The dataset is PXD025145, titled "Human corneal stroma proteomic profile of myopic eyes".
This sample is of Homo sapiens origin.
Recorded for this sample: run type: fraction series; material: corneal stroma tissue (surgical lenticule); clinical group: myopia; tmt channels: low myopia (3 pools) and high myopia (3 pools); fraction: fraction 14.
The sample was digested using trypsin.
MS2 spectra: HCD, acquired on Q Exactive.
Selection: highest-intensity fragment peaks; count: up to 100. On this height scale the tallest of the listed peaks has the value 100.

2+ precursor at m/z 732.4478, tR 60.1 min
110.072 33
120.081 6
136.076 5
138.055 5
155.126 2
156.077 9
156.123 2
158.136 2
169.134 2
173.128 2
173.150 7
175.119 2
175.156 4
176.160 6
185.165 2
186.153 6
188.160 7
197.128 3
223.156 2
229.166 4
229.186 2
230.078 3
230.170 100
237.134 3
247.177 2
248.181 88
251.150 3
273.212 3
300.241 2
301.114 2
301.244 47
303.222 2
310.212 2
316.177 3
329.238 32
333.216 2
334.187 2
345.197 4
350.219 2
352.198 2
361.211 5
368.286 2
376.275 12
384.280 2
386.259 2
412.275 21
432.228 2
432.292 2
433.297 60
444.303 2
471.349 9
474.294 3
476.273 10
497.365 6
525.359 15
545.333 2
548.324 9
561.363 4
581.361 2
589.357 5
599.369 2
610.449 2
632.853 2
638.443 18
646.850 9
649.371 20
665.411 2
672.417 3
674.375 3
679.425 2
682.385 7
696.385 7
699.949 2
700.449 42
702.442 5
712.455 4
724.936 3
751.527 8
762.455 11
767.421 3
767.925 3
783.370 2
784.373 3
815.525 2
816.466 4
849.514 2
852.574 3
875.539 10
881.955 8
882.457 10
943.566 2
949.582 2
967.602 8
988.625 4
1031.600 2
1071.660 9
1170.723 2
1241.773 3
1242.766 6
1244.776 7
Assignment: (+229.16)-VM(+15.99)ILITDGK(+229.16) (99%)
Theoretical neutral mass: 1462.8835 Da
Error: -1.7 ppm
Share of listed intensity explained: 55%
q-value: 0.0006
From protein: Collagen alpha-1(XII) chain (COL12A1, Q99715)
Protein positions: 544-552
Organism: Homo sapiens
Precursor neutral mass: 1462.881 Da
Annotated peaks: intact tag = 230.170, y2+ = 433.297, a1+ = 301.244, parent-CH4SO++ = 700.449, b1+ = 329.238, b2-CH4SO+ = 412.275, y4+ = 649.371, b4-CH4SO+ = 638.443, b3-CH4SO+ = 525.359, y1+ = 376.275, y5+ = 762.455, y6+ = 875.539, b2+ = 476.273, y3+ = 548.324, y8-CH4SO+ = 1071.660, b7-CH4SO+ = 967.602, b5-CH4SO+ = 751.527, b3+ = 589.357, b4+ = 702.442, y7+ = 988.625, a3+ = 561.363, b6-CH4SO+ = 852.574, b5+ = 815.525, b7+ = 1031.600